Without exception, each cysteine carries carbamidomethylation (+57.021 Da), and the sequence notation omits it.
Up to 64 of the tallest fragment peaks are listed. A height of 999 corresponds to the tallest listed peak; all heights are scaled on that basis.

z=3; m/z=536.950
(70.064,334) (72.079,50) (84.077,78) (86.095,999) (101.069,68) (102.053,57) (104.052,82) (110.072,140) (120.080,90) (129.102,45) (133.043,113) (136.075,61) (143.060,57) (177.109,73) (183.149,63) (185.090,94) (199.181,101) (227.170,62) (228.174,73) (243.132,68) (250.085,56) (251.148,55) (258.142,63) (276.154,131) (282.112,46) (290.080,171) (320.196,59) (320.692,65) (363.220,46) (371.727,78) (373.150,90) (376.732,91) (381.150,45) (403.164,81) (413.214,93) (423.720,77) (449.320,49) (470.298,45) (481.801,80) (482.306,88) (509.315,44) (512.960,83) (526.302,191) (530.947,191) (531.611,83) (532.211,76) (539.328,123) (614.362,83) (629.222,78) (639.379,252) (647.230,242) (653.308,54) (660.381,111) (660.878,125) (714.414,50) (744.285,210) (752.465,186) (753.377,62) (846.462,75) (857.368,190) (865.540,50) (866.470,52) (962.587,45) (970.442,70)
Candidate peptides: {"CELEDPLILIHEK": "almost certain"}
Formula: C71H117N17O23S
Fragment ions:
276.154  y2
413.214  y3
526.302  y4
639.379  y5
320.196  y5²⁺
752.465  y6
376.732  y6²⁺
865.540  y7
962.587  y8
481.801  y8²⁺
539.328  y9²⁺
660.381  y11²⁺
290.080  b2
403.164  b3
532.211  b4
647.230  b5
744.285  b6
857.368  b7
970.442  b8
129.102  y1-H2O
258.142  y2-H2O
629.222  b5-H2O
133.043  a1
530.947  precursor-H2O³⁺
243.132  EL internal
251.148  IH internal
70.064  immonium P
86.095  immonium L/I
110.072  immonium H
482.306  y8²⁺ M+1
660.878  y11²⁺ M+1

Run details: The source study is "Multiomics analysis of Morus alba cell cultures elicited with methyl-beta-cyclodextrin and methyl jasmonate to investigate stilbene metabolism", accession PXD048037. Taxonomy: Morus alba. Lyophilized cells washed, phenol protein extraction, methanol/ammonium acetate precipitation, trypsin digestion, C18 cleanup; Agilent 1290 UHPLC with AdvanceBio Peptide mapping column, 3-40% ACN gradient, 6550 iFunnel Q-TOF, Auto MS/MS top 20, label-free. Experimental condition: material: suspension culture cells; extract: total protein, phenol extraction, tryptic digest; time: 48 h. Proteins were proteolysed with trypsin. Data were collected with CID fragmentation on 6550 iFunnel Q-TOF LC/MS.